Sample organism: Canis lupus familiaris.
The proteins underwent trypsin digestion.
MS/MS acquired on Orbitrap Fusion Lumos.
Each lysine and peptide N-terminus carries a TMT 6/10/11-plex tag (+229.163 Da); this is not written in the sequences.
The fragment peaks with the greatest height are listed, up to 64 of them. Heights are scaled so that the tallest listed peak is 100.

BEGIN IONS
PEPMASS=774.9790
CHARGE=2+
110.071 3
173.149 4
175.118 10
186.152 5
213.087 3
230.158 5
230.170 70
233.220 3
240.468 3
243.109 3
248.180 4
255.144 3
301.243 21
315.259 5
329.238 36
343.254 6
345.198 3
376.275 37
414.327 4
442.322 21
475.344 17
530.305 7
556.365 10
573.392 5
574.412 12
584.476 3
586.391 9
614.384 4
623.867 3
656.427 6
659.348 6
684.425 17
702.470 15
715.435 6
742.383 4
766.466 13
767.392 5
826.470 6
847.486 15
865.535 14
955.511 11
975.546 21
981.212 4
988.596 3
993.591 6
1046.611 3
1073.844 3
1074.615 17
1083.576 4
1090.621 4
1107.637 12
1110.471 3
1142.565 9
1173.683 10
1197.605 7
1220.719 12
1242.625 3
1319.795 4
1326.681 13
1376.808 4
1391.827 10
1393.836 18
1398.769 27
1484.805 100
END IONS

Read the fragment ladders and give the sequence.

The precursor sits at m/z 774.9790 with charge 2+, so the neutral mass is 1547.943 Da.

y ladder, read from the C-terminal end, beginning with water plus a proton (19.018):
y1 376.275: +357.257 = K(+229.16)
y2 475.344: +99.069 = V
y3 574.412: +99.068 = V
y4 702.470: +128.058 = Q
y5 865.535: +163.065 = Y
y6 993.591: +128.056 = Q
y7 1107.637: +114.046 = N
y8 1220.719: +113.082 = L/I
Going from the last y ion to the whole peptide (MH+): 328.23 = V with the terminal +229.16

Beginning at a proton (1.007), read the b ions from the N-terminus:
b1 329.238: +328.231 = V with the terminal +229.16
b2 442.322: +113.084 = L/I
b3 556.365: +114.043 = N
b4 684.425: +128.060 = Q
b5 847.486: +163.061 = Y
b6 975.546: +128.060 = Q
b7 1074.615: +99.069 = V
b8 1173.683: +99.068 = V
Gap from the last b ion to MH+ - H2O: 357.26 = K(+229.16)

The peptide in the match is VINQYQVVK, at 1547.944 Da by calculation. The ladders do not distinguish L from I.

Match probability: 99%
Assignments:
376.28 → y1
475.34 → y2
574.41 → y3
702.47 → y4
865.54 → y5
993.59 → y6
1107.64 → y7
1220.72 → y8
329.24 → b1
442.32 → b2
556.37 → b3
684.43 → b4
847.49 → b5
975.55 → b6
1074.62 → b7
1173.68 → b8
301.24 → a1
414.33 → a2
656.43 → a4
766.47 → precursor-NH3 2+
243.11 → int NQ
230.17 → tag ion